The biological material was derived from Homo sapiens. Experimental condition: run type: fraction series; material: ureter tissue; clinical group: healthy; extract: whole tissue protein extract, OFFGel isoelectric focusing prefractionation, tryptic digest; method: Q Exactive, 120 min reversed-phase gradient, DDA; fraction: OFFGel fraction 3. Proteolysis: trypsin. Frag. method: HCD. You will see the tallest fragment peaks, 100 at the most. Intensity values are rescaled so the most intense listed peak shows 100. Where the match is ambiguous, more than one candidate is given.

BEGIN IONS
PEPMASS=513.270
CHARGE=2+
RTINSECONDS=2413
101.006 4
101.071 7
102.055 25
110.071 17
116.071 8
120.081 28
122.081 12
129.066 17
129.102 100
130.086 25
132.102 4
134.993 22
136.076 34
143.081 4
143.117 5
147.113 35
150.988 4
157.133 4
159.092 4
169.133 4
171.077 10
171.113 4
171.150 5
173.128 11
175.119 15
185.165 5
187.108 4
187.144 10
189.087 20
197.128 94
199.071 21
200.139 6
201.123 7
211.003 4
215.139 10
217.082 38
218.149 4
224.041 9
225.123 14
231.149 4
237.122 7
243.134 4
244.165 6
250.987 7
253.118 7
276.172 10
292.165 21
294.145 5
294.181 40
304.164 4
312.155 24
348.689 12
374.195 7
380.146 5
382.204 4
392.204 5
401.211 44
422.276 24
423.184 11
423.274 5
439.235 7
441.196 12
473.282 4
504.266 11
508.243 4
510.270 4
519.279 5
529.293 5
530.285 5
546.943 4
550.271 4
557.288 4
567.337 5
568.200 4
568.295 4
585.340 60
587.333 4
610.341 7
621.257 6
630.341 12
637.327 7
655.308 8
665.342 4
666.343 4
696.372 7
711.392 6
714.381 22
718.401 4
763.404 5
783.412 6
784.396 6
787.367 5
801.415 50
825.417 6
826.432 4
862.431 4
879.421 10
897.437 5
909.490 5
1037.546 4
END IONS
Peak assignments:
m/z 147.113: y1
m/z 294.181: y2
m/z 422.276: y3
m/z 585.340: y4
m/z 714.381: y5
m/z 801.415: y6
m/z 401.211: y6 2+
m/z 225.123: b2
m/z 312.155: b3
m/z 441.196: b4
m/z 879.421: b7
m/z 129.102: y1-H2O
m/z 130.086: y1-NH3
m/z 276.172: y2-H2O
m/z 696.372: y5-H2O
m/z 348.689: y5-H2O 2+
m/z 392.204: y6-H2O 2+
m/z 294.145: b3-H2O
m/z 423.184: b4-H2O
m/z 197.128: a2
m/z 504.266: precursor-H2O 2+
m/z 173.128: int IS-CO
m/z 189.087: int SE-CO
m/z 199.071: int SE-H2O
m/z 201.123: int IS
m/z 217.082: int SE
m/z 292.165: int YK
m/z 380.146: int SEY
m/z 439.235: int YKF
m/z 508.243: int SEYK
m/z 101.071: immonium Q
m/z 102.055: immonium E
m/z 120.081: immonium F
m/z 136.076: immonium Y
Best match: [Gln->pyro-Glu]-QISEYKFK
P(correct): 99%
Competing matches: none in contention
Modified residues: cyclisation to pyroglutamate on the N-terminus
Calculated mass: 1024.5229 Da
Share of listed intensity explained: 67%
Backbone bonds with an ion: 6 of 7
From protein: Leucine-rich repeat flightless-interacting protein 2 (LRRFIP2, Q9Y608)
Precursor neutral mass: 1024.525 Da
Residues the ladder does not order: Q1-I2